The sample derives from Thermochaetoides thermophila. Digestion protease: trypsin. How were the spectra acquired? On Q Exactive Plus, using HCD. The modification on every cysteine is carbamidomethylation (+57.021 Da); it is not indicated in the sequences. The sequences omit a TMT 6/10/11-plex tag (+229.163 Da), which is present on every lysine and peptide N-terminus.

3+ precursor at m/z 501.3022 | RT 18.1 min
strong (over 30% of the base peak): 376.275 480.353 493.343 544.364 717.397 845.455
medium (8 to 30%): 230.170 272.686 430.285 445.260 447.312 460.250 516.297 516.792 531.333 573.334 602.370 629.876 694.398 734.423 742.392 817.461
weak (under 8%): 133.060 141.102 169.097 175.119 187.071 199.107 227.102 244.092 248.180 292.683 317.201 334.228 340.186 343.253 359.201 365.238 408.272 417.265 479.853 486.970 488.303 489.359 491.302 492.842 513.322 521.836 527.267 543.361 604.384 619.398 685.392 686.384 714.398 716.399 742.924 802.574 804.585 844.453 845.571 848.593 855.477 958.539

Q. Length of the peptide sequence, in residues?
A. A total of 10 residues.

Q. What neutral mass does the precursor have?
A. In daltons, 1500.885, from (m/z − 1.00728) × 3.

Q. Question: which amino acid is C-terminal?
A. That is lysine (K).

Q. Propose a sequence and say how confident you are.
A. SLTADQIPAK
Chance of being right: 0.99
Other contenders: n/a

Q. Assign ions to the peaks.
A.
  141.10 internal PA-CO
  169.10 internal PA
  187.07 internal AD
  230.17 tag ion
  244.09 internal DQ
  272.69 y3++
  317.20 b1
  376.28 y1
  430.29 b2
  447.31 y2
  513.32 b3-H2O
  531.33 b3
  544.36 y3
  602.37 b4
  717.40 b5
  817.46 a6
  845.46 b6
  958.54 b7

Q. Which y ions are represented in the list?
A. y1, y2 and y3.

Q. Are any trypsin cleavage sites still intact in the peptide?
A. None were missed.

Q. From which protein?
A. Uncharacterized protein (CTHT_0073750, G0SHX9, Chaetomium thermophilum), residues 197 to 206.

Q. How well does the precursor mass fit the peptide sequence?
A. Error in ppm: -4.6 (calculated m/z 501.3045).